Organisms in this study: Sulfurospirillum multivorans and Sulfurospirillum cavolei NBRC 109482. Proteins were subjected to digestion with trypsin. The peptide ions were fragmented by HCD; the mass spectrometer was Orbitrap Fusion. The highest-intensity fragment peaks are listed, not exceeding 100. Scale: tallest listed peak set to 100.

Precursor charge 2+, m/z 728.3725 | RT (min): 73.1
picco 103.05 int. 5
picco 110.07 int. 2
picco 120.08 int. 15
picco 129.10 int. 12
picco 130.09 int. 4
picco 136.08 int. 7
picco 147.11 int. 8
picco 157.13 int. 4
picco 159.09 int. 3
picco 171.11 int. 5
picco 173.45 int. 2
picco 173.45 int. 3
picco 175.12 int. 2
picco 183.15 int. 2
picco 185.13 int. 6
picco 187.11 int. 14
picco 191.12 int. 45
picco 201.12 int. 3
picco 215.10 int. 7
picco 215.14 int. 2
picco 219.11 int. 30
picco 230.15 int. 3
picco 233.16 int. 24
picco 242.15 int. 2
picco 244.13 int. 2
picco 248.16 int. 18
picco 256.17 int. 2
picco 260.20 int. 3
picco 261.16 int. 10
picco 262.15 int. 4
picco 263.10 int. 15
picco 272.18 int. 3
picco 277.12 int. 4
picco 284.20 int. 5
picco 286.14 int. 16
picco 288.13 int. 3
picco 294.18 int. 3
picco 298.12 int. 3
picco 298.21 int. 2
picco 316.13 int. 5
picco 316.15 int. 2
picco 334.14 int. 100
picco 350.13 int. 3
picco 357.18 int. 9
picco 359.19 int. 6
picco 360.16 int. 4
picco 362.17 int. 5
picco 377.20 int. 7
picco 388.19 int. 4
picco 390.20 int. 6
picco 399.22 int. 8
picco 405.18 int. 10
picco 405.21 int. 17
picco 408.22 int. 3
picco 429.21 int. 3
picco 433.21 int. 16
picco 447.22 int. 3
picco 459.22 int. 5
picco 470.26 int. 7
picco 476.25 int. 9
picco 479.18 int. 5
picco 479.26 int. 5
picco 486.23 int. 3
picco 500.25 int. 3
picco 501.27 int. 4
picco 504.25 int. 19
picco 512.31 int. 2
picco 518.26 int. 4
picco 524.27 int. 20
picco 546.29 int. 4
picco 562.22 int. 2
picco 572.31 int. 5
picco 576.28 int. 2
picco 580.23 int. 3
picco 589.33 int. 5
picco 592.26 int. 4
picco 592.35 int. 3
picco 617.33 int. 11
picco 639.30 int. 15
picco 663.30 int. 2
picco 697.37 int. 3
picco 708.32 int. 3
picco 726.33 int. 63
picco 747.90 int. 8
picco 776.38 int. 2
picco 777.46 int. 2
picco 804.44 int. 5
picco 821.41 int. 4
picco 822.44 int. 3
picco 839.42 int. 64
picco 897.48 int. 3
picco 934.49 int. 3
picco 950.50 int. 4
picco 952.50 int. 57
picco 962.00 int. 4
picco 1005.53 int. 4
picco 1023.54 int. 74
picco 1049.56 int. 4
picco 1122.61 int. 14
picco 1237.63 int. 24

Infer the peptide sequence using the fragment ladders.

Precursor neutral mass is 1454.730 Da (m/z 728.3725, charge state 2+).

The y series goes from the C-terminus, and its starting value is water plus a proton (19.018):
y1 147.11: +128.09 = K
y2 248.16: +101.05 = T
y3 377.20: +129.04 = E
y4 524.27: +147.07 = F
y5 639.30: +115.03 = D
y6 726.33: +87.03 = S
y7 839.42: +113.09 = L/I
y8 952.50: +113.08 = L/I
y9 1023.54: +71.04 = A
y10 1122.61: +99.07 = V
y11 1237.63: +115.02 = D
MH+ minus the last y ion: 218.11 = possibly A + F

Series: b; read from: N-terminus; start: a proton (1.007):
b2 219.11: +218.10 = possibly A + F
b3 334.14: +115.03 = D
b4 433.21: +99.07 = V
b5 504.25: +71.04 = A
b6 617.33: +113.08 = L/I

These steps get as far as <gap 218.10>DVALLSDFETK, leaving the gaps open. L is written for L/I.

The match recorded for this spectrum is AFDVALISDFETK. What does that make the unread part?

Gap 218.10 -> AF (218.106)
Total: 1454.729 Da calculated, 1454.730 Da from the precursor.

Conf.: 0.99
Assignments: b3 = 334.14 | y9 = 1023.54 | y7 = 839.42 | y6 = 726.33 | y8 = 952.50 | a2 = 191.12 | b2 = 219.11 | y11 = 1237.63 | y4 = 524.27 | b5 = 504.25 | y2 = 248.16 | a4 = 405.21 | int(DVA) = 286.14 | b4 = 433.21 | int(FD) = 263.10 | y5 = 639.30 | imm F = 120.08 | y10 = 1122.61 | int(DV-CO) = 187.11 | y1-H2O = 129.10 | b6 = 617.33 | a5 = 476.25 | y1 = 147.11 | int(DVAL) = 399.22 | y3 = 377.20 | int(DV) = 215.10 | int(AL) = 185.13 | y3-H2O = 359.19 | int(SDFE) = 479.18 | a6 = 589.33 | int(VA) = 171.11 | b3-H2O = 316.13 | int(VAL) = 284.20 | int(FDV) = 362.17 | int(AL-CO) = 157.13 | int(FE) = 277.12 | y7-H2O = 821.41 | y1-NH3 = 130.09 | y9-H2O = 1005.53 | y6-H2O = 708.32 | int(SDF) = 350.13 | b5-H2O = 486.23 | int(IS) = 201.12 | y8-H2O = 934.49 | y2-H2O = 230.15 | int(ALI) = 298.21 | int(ISD) = 316.15
Further peaks fit a co-eluting peptide: FIEWITTDKVQTEIANFK/3 at m/z 728.39, with b2 = 261.16 | y2 = 294.18 | b3 = 390.20 | y3 = 408.22 | y4 = 479.26 | b4 = 576.28 | y5 = 592.35 | y7 = 822.44 | y8 = 950.50 | y9 = 1049.56